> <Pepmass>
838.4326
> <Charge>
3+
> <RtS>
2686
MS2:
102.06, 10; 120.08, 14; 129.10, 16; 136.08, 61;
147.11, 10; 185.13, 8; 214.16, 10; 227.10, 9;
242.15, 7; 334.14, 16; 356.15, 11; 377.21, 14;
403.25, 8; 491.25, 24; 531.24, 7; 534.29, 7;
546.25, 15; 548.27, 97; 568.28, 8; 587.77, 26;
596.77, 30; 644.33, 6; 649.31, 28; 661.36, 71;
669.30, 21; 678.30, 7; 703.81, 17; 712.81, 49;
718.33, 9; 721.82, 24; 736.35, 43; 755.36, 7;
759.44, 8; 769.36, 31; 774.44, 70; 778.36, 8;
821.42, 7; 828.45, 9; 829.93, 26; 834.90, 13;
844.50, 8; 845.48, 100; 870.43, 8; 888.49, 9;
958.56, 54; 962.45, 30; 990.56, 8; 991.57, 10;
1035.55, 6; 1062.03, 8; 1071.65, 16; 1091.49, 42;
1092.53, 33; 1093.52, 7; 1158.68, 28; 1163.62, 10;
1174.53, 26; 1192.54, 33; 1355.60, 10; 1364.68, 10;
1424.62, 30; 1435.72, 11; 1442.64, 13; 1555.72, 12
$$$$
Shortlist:
* RVFMDSPEETYSLLALIGNTEK 99%
Modifications: none | Molecular formula: C111H177N27O37S | Calculated monoisotopic mass: 2512.2519 Da | Precursor error: +9.6 ppm | Share of listed intensity explained: 84% | Bonds covered: 17 of 21 | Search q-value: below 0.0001 | Source protein: Fructose-1,6-bisphosphate aldolase/phosphatase (fbp, Q6M0F4) | Residues: 178-199 | Order not fixed by the main ion series: R1-F3, P7-E8, T20-E21
Assignments: [(147.11, "y1"), (377.21, "y3"), (491.25, "y4"), (548.27, "y5"), (661.36, "y6"), (774.44, "y7"), (845.48, "y8"), (958.56, "y9"), (1071.65, "y10"), (1158.68, "y11"), (403.25, "b3"), (534.29, "b4"), (649.31, "b5"), (736.35, "b6"), (962.45, "b8"), (1091.49, "b9"), (546.25, "b9²⁺"), (1192.54, "b10"), (596.77, "b10²⁺"), (1355.60, "b11"), (678.30, "b11²⁺"), (1442.64, "b12"), (721.82, "b12²⁺"), (1555.72, "b13"), (778.36, "b13²⁺"), (834.90, "b14²⁺"), (870.43, "b15²⁺"), (129.10, "y1-H2O"), (531.24, "y5-NH3"), (644.33, "y6-NH3"), (828.45, "y8-NH3"), (718.33, "b6-H2O"), (1174.53, "b10-H2O"), (587.77, "b10-H2O²⁺"), (669.30, "b11-H2O²⁺"), (1424.62, "b12-H2O"), (712.81, "b12-H2O²⁺"), (769.36, "b13-H2O²⁺"), (185.13, "int. LA"), (227.10, "int. PE"), (356.15, "int. PEE"), (102.06, "E immonium"), (120.08, "F immonium"), (136.08, "Y immonium")]
Likely interfering peptide: QIASNAGFEGSIVVER, charge 2, m/z 838.93; its peaks: b2 242.15, y7 759.44, y8 888.49, y9 1035.55, y11 1163.62, y14 1435.72

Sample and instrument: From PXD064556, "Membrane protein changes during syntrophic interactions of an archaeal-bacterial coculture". The study's record names Nitratidesulfovibrio vulgaris str. Hildenborough and Methanococcus maripaludis S2. Experimental condition: material: whole cells; medium: CCMA medium, anaerobic, 37 °C; time: stationary phase. The digesting enzyme was trypsin. The instrument in this experiment was Orbitrap Exploris 480; ions were fragmented by HCD.